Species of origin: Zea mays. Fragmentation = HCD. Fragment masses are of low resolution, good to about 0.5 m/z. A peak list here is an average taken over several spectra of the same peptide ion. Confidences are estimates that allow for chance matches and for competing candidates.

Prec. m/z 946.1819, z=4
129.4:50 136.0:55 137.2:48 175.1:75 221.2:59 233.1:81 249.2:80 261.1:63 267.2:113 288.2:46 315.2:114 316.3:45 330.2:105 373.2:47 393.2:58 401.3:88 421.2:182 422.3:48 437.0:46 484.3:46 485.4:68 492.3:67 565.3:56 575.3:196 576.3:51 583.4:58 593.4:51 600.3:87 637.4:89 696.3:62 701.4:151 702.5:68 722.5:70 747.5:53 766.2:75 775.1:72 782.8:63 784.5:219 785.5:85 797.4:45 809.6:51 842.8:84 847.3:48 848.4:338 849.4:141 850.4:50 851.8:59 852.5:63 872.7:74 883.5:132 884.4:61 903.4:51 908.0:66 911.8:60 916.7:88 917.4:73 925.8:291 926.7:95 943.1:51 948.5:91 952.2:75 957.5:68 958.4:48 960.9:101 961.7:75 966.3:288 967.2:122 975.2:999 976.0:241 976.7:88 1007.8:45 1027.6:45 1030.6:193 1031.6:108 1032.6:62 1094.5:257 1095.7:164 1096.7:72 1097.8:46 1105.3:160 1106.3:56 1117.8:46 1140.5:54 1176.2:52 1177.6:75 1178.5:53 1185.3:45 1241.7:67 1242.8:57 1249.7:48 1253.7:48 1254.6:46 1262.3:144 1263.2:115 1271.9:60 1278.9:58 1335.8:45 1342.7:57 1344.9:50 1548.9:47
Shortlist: {"EHGMGAIC(cam)NGIALHSPGFVPYC(cam)ATFFVFTDYM(ox)R": "99%"}
Elemental formula: C171H245N43O47S4
Theoretical neutral mass: 3780.6986 Da
Explained intensity: 43%
Cleavages seen: 17 of 32
Protein match: Transketolase, chloroplastic (Q7SIC9)
Protein positions: 423-455
Stretches of unproven order: E1-H2, G3-I7, C8-G10, A12-S15, P16-F18, P20-Y21, F26-V27, Y31-M32
Peak identities:
imm. Y	136.0
y1+	175.1
b2-H2O+	249.2
b2+	267.2
y3+	485.4
b6-H2O+	565.3
y4+	600.3
b7+	696.3
y5+	701.4
y5+ isotope	702.5
y6+	848.4
y6+ isotope	849.4
b18-H2O++	916.7
b18++	925.8
b19-H2O++	966.3
b19++	975.2
b10+	1027.6
y8+	1094.5
y8+ isotope	1095.7
b21++	1105.3
y18++	1117.8
b11+	1140.5
b22++	1185.3
y9+	1241.7
y9+ isotope	1242.8
b24-H2O++	1262.3
y10+	1342.7
b25++	1344.9
b15+	1548.9